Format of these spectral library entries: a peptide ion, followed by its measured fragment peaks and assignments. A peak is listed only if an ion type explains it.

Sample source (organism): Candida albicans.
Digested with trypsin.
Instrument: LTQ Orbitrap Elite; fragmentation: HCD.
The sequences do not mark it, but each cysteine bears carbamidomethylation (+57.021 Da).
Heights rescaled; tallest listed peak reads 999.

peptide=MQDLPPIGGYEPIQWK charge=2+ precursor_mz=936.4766
101.072; 65 immonium Q
104.054; 286 immonium M
129.103; 74 y1-H2O
130.087; 40 y1-NH3
136.076; 56 immonium Y
147.114; 109 y1
159.093; 146 immonium W
183.150; 116 int LP-CO
195.113; 21 int PP
211.145; 74 int LP
228.135; 20 int IGG
229.120; 36 int DL
232.113; 24 a2
243.081; 70 b2-NH3
244.094; 250 int QD
260.108; 279 b2
268.167; 19 int PIG
308.199; 100 int LPP
316.168; 26 y2-NH3
333.194; 172 y2
339.205; 114 int PIQ
357.176; 60 int QDL
358.108; 117 b3-NH3
365.221; 39 int PPIG
375.135; 999 b3
444.228; 85 y3-NH3
460.222; 81 a4
461.256; 87 y3
471.193; 24 b4-NH3
488.217; 45 b4
525.286; 24 int PIQW
585.311; 39 int PPIGGY
617.297; 60 int PIGGYE
644.345; 69 y11^2
671.392; 297 y5
682.328; 21 b6
692.870; 582 y12^2
782.428; 26 y6-H2O
800.436; 43 y6
963.497; 21 y7
1020.523; 43 y8
1077.541; 177 y9
1190.630; 45 y10
1287.686; 168 y11
1366.711; 25 y12-H2O
1367.721; 35 y12-NH3
1384.735; 506 y12
How sure: 99%

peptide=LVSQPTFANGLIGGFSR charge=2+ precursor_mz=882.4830
101.072; 158 immonium Q
120.082; 160 immonium F
158.094; 22 y1-NH3
171.114; 82 int GL
175.120; 87 y1
181.098; 74 int PT-H2O
185.166; 633 a2
186.088; 40 int AN
187.109; 34 int VS
188.105; 27 int SQ-CO
198.088; 51 int SQ-H2O
199.109; 87 int PT
213.161; 549 b2
216.099; 439 int SQ
262.154; 47 y2
282.183; 52 b3-H2O
297.159; 43 int VSQ-H2O
300.192; 69 b3
315.169; 28 int VSQ
327.170; 29 int QPT
328.166; 71 int PTF-H2O
346.179; 52 int PTF
409.221; 31 y3
410.242; 50 b4-H2O
417.218; 26 int PTFA
428.255; 34 b4
466.244; 52 y4
523.265; 267 y5
636.351; 169 y6
660.351; 29 y13-NH3^2
668.858; 164 y13^2
723.882; 78 y14-H2O^2
749.433; 45 y7
806.457; 163 y8
903.480; 31 y9-NH3
920.500; 222 y9
991.537; 255 y10
1138.605; 169 y11
1239.655; 108 y12
1318.704; 48 y13-H2O
1336.708; 999 y13
1447.744; 28 y14-NH3
1534.767; 27 y15-NH3
1551.800; 133 y15
How sure: 99%

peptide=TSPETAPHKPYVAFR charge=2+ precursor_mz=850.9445
110.072; 196 immonium H
120.082; 109 immonium F
136.076; 158 immonium Y
161.093; 74 a2
171.078; 53 b2-H2O
175.120; 296 y1
310.143; 217 int PET-H2O
328.152; 210 int PET
363.216; 215 int PHK
393.230; 57 y3
399.190; 144 int PETA
509.288; 67 y8^2
557.815; 219 y9^2
569.260; 111 b6-H2O
593.339; 76 y10^2
605.302; 83 b11^2
643.858; 127 y11^2
748.398; 63 y13-NH3^2
752.413; 826 y6
756.906; 669 y13^2
757.407; 680 y13^2 13C
800.424; 85 y14^2
800.922; 112 y14^2 13C
880.508; 218 y7
949.483; 103 b9
1017.572; 105 y8
1114.622; 999 y9
1185.663; 136 y10
1286.705; 115 y11
How sure: 99%

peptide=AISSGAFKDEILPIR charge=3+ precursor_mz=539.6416
102.056; 65 immonium E
120.082; 276 immonium F
129.067; 109 int GA
145.061; 21 int SG
147.077; 70 int SS-CO
157.062; 47 int SS-H2O
157.134; 999 a2
175.072; 28 int SS
175.120; 244 y1
183.150; 44 int LP-CO
185.129; 230 b2
201.125; 26 int IS
211.145; 29 int LP
214.083; 135 int SSG-H2O
216.099; 56 int SGA
232.094; 144 int SSG
254.151; 37 b3-H2O
272.162; 34 b3
276.172; 84 int FK
303.131; 132 int SSGA
358.163; 22 int DEI
368.231; 97 y3-NH3
385.258; 326 y3
391.198; 31 int FKD
492.302; 58 y8^2
498.343; 176 y4
565.835; 41 y9^2
601.355; 25 y10^2
611.427; 124 y5
629.865; 61 y11^2
673.380; 83 y12^2
707.891; 29 y13-H2O^2
716.897; 251 y13^2
740.470; 151 y6
855.498; 399 y7
983.593; 185 y8
1130.661; 94 y9
1258.716; 25 y11
How sure: 99%

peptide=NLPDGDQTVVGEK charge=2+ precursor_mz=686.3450
101.072; 384 immonium Q
102.056; 77 immonium E
129.103; 421 y1-H2O
130.087; 155 y1-NH3
147.114; 389 y1
200.141; 999 a2
228.136; 176 b2
333.179; 184 y3
432.247; 154 y4
572.782; 418 y11^2
632.370; 58 y6
760.422; 51 y7
932.471; 172 y9
1047.500; 206 y10
1144.556; 387 y11
How sure: 99%

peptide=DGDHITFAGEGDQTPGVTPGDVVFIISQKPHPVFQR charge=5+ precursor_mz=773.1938
101.072; 186 immonium Q
102.056; 130 immonium E
110.072; 214 immonium H
120.082; 531 immonium F
127.087; 80 int PG-CO
155.082; 735 int PG
173.056; 162 b2
175.120; 151 y1
187.072; 192 int GE
201.125; 75 int VT
216.099; 107 int SQ
226.156; 144 int KP
233.166; 103 int FI-CO
235.122; 89 int PH
240.136; 125 int GVT-H2O
244.094; 159 int DQ
254.151; 471 int PGV
256.131; 65 int TPG
258.145; 67 int GVT
261.161; 88 int FI
270.110; 345 int PGD
301.116; 77 int GDQ
344.196; 79 int SQK
355.200; 368 int TPGV
359.121; 93 int GEGD
369.179; 186 int PGDV
371.156; 79 int TPGD
397.147; 108 a4
402.166; 66 int GDQT
425.144; 343 b4
430.158; 70 int EGDQ
450.247; 84 y3
468.248; 139 int PGDVV
510.233; 106 a5
532.976; 70 y13^3
533.311; 79 y13^3 13C
538.228; 337 b5
608.248; 82 b12^2
612.340; 234 y10^2
615.320; 107 int PGDVVF
621.262; 87 b6-H2O
639.278; 216 b6
646.371; 391 y5
668.882; 450 y11^2
688.722; 185 y18^3
722.405; 160 y19^3
722.809; 136 b14^2
725.427; 254 y12^2
768.331; 151 b7-H2O
783.433; 81 y6
786.347; 207 b7
798.958; 453 y13^2
806.788; 452 y22^3
848.494; 190 y14^2
857.383; 392 b8
880.483; 999 y7
890.895; 65 b18-H2O^2
898.023; 66 y15^2
914.407; 200 b9
984.055; 102 y17^2
1008.581; 132 y8
1032.581; 785 y18^2
1043.449; 221 b10
1083.106; 181 y19^2
1083.605; 281 y19^2 13C
1100.462; 79 b11
1136.639; 77 y9
1215.500; 185 b12
1223.677; 199 y10
1336.754; 145 y11
1426.595; 65 b14-H2O
1444.615; 91 b14
How sure: 99%